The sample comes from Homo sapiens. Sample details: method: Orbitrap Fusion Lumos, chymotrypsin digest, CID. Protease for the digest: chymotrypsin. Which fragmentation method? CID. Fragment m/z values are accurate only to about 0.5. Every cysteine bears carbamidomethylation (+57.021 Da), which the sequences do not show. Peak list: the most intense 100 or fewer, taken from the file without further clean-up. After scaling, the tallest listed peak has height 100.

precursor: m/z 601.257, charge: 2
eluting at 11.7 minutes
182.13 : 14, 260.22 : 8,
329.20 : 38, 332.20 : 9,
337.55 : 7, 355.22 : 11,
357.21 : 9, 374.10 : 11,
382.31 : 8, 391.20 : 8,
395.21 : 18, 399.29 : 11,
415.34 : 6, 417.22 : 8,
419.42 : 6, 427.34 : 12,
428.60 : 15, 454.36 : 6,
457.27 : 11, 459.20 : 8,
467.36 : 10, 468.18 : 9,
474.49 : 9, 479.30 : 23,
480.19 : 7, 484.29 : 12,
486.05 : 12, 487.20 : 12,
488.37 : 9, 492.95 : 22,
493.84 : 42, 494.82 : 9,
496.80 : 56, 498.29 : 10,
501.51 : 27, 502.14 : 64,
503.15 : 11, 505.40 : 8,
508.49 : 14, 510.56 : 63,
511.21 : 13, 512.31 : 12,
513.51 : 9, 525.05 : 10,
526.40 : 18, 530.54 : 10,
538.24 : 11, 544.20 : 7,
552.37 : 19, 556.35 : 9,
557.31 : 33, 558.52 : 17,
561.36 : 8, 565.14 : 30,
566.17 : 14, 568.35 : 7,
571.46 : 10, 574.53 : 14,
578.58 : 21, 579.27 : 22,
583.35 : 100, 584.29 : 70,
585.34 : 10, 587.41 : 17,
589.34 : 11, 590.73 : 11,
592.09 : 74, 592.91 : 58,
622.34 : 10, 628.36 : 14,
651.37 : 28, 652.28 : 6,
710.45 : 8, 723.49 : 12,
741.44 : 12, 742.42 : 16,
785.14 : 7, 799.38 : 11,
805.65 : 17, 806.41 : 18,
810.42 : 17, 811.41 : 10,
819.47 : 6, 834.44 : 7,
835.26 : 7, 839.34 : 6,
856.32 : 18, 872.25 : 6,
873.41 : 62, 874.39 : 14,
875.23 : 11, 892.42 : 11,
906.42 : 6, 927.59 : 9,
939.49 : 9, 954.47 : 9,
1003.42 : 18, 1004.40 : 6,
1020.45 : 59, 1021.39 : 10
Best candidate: GGCQGNGNKFY (confident, 99%)
Elemental formula: C50H72N16O17S
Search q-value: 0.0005
Species: Homo sapiens
Labelled peaks:
182.13 y1
329.20 y2
457.27 y3
544.20 y9++
571.46 y4
592.09 p-H2O++
628.36 y5
742.42 y6
799.38 y7
856.32 b9-NH3
873.41 b9
874.39 b9 isotope
927.59 y8
1003.42 b10-NH3
1004.40 b10-NH3 isotope
1020.45 b10
1021.39 b10 isotope